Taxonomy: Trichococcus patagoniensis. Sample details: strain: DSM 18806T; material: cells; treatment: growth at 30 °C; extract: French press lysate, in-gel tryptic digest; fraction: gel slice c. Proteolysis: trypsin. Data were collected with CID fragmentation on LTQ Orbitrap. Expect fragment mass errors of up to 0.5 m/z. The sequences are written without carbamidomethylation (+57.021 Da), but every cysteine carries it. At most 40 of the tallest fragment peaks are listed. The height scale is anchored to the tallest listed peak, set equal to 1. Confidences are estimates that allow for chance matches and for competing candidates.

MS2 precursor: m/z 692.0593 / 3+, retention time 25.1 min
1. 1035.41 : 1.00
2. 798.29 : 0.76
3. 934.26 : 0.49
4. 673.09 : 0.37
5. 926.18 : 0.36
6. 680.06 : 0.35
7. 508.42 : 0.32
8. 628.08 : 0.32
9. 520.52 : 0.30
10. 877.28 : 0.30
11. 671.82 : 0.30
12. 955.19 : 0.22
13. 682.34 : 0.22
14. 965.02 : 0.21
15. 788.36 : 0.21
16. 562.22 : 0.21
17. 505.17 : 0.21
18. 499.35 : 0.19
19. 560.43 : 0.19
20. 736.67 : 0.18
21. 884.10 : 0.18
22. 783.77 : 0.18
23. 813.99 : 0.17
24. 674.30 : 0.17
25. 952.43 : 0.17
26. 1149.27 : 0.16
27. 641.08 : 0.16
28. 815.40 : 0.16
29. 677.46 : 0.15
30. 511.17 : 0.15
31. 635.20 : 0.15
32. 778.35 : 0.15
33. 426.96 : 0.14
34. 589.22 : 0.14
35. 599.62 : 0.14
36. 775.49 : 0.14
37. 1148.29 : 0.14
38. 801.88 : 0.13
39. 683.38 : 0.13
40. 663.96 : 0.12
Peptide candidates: {"RVNEEGLKITGVTTSIQTK": "99%"}
Elemental formula: C88H156N26O31; Monoisotopic mass: 2073.1430 Da; Precursor error: +6.3 ppm; Bonds covered: 8 of 18; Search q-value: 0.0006; Protein match: Ribose-5-phosphate isomerase A (rpiA, A0A2T5IMT2); Residues: 39-57; Precursor neutral mass: 2073.156 Da
Fragment annotation:
| m/z | ion |
|---|---|
| 511.17 | b9-H2O++ |
| 520.52 | b9++ |
| 599.62 | b11++ |
| 628.08 | b5 |
| 778.35 | y7 |
| 788.36 | y15++ |
| 798.29 | b7 |
| 877.28 | y8 |
| 926.18 | b8 |
| 934.26 | y9 |
| 1035.41 | y10 |
| 1148.29 | y11 |